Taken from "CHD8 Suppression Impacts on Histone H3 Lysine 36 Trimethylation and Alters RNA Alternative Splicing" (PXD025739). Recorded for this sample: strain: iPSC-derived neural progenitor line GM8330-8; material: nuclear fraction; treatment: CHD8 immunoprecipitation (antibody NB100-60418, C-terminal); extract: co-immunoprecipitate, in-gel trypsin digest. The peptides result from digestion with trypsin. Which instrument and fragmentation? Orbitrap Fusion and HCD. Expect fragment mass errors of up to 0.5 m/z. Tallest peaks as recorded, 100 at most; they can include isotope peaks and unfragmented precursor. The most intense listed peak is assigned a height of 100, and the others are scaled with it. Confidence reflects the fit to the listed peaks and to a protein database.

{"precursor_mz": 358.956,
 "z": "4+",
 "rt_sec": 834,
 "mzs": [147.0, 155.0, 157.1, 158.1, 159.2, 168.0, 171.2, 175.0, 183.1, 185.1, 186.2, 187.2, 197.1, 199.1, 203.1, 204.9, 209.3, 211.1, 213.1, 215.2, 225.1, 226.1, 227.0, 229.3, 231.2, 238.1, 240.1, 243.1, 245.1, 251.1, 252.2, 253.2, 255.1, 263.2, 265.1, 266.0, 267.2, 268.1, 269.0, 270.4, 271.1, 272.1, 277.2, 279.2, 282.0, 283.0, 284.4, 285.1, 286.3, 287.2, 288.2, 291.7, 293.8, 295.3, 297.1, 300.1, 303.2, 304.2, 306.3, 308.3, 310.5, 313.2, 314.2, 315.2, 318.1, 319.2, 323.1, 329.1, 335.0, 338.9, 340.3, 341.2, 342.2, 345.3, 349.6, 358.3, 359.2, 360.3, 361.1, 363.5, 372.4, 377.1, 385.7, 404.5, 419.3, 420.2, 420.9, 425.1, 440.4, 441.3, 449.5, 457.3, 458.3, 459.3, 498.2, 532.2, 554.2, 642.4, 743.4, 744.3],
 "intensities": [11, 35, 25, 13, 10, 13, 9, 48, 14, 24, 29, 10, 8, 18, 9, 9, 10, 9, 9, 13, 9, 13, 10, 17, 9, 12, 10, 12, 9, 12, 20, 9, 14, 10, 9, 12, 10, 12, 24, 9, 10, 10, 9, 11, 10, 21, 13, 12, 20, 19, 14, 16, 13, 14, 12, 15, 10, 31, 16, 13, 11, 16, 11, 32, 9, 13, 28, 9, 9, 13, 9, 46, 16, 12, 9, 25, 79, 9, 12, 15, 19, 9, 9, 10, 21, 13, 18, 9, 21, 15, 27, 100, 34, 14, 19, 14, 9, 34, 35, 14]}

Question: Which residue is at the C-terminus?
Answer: R = arginine.

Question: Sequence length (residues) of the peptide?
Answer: It has 15 residues.

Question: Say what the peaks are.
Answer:
y1 +R	175.0
y2 +K	303.2
y4 +PG	457.3
y6 +GK	642.4
y7 +T	743.4
y7++	372.4
b2 +GV	157.1
b3 +Q	285.1
b7++	297.1
y4 isotope	458.3
y7 isotope	744.3

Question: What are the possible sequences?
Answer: {"GVQGPPGPTGKPGKR": "almost certain, 99%"}

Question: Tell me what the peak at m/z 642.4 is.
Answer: What appears at m/z 642.4 is y6, namely the last 6 residues (GKPGKR), charge 1+.

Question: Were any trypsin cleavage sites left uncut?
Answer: The missed-cleavage count is 1, with no cut after K14.

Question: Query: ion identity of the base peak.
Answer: m/z 457.3 is identified as y4, representing the last 4 residues (PGKR), charge 1+.